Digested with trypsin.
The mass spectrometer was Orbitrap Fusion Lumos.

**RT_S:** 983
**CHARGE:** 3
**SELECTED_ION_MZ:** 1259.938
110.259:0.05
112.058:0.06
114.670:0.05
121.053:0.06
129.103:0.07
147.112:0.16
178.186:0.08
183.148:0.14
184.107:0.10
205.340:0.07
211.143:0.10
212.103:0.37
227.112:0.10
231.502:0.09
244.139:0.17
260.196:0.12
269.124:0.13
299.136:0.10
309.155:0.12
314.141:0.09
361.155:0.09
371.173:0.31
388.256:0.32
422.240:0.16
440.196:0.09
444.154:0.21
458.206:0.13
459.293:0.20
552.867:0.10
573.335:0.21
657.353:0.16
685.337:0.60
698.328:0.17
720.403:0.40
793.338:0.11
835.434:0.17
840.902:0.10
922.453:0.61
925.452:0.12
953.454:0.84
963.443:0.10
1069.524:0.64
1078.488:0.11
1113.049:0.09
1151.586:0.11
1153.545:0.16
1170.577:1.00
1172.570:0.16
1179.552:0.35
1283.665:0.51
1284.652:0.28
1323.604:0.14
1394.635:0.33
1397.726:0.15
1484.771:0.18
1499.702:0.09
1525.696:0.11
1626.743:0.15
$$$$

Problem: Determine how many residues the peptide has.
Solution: Number of residues: 36.

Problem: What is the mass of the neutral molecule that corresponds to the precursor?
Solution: The m/z less the proton mass (1.00728), all multiplied by 3, is 3776.792 Da.

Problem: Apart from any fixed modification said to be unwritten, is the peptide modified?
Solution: Yes, it bears carbamidomethylation on C22.

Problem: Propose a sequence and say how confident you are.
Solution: {"SRPWGTPGNPESGAMTSPNPLC(cam)SLLTFSDFNAGAIK": "confident, 99%"}

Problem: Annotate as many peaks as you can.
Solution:
* 1170.577 = y11
* 953.454 = b9
* 1069.524 = y10
* 922.453 = y9
* 685.337 = b6
* 1283.665 = y12
* 720.403 = y7
* 212.103 = internal NP
* 1179.552 = b11
* 1394.635 = b14
* 388.256 = y4
* 371.173 = internal PLC(cam)
* 573.335 = y6
* 459.293 = y5
* 835.434 = y8
* 244.139 = b2
* 1153.545 = y11-NH3
* 147.112 = y1
* 422.240 = internal PNPL
* 1626.743 = b16
* 183.148 = internal PL-CO
* 1323.604 = b13
* 458.206 = internal PLC(cam)S
* 269.124 = internal PGN
* 260.196 = y2
* 309.155 = internal PNP
* 1525.696 = b15
* 227.112 = b2-NH3
* 299.136 = internal SPN
* 211.143 = internal PL
* 184.107 = internal NP-CO
* 361.155 = internal LC(cam)S
* 129.103 = y1-H2O